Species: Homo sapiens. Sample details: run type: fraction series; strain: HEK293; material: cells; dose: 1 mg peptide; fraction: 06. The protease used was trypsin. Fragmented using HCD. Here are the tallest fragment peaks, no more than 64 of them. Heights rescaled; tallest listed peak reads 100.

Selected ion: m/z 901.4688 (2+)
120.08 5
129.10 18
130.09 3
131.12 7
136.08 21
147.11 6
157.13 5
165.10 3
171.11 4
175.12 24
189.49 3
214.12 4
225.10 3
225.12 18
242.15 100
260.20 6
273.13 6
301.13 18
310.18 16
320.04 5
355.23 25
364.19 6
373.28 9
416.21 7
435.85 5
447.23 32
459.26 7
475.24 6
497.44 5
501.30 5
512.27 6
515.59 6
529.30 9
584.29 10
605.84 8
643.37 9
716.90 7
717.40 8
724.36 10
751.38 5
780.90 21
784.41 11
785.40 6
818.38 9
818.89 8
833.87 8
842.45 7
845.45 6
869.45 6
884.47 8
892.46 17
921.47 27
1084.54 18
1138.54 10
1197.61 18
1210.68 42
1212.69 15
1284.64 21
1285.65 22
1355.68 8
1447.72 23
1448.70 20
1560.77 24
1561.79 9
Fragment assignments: 129.10 y(1)-H2O+, 130.09 y(1)-NH3+, 136.08 immonium Y, 147.11 y(1)+, 225.10 int. HS, 225.12 b(2)-NH3+, 242.15 b(2)+, 273.13 int. YH-CO, 301.13 int. YH, 310.18 y(2)+, 355.23 b(3)+, 364.19 int. LYS, 447.23 y(3)+, 475.24 int. HSLH, 584.29 y(4)+, 724.36 y(11)++, 780.90 y(12)++, 784.41 y(6)+, 921.47 y(7)+, 1084.54 y(8)+, 1197.61 y(9)+, 1284.64 y(10)+, 1285.65 y(10)+ M+1, 1447.72 y(11)+
Putative peptide: IQLYSLYHSLHHYK
Confidence: confident, 99%
PTMs: none; Calculated monoisotopic mass: 1800.9311 Da; Explained intensity: 56%; Cleavages seen: 11 of 13; Organism: Homo sapiens; Neutral mass: 1800.923 Da